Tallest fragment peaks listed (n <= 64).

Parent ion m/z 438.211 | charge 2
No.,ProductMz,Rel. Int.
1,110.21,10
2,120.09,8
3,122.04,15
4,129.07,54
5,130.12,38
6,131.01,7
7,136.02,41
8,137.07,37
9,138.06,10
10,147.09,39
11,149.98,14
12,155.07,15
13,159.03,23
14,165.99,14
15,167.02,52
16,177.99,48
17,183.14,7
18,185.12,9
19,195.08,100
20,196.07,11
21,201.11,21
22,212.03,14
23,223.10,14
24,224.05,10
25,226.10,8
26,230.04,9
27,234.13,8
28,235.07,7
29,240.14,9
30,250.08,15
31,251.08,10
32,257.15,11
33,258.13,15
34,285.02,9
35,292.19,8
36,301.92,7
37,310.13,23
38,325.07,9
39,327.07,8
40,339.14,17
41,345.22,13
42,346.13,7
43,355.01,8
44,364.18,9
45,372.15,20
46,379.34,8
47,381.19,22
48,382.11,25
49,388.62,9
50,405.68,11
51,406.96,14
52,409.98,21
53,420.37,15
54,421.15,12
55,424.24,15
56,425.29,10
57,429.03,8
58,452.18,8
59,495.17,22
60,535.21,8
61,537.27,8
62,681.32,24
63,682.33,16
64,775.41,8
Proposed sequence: GHWANYK 99%
Mods: none | Theoretical neutral mass: 874.4086 Da | Share of listed intensity explained: 39% | Backbone bonds with an ion: 5 of 6 | Protein: Threonine--tRNA ligase, cytoplasmic (THS1, P04801) | Species: Saccharomyces cerevisiae
Labelled peaks: 129.07 [y1-H2O], 136.02 [Imm-Y], 147.09 [y1], 159.03 [Imm-W], 167.02 [a2], 195.08 [b2], 292.19 [y2-H2O], 310.13 [y2], 381.19 [b3], 424.24 [y3], 452.18 [b4], 495.17 [y4], 681.32 [y5]

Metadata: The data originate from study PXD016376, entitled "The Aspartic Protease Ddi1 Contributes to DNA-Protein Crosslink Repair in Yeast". The specimen is from Saccharomyces cerevisiae. Sample details: material: chromatin fraction. Proteins were digested with trypsin. How were the spectra acquired? On Orbitrap Fusion, using HCD. MS2 resolution: low (0.5 m/z tolerance).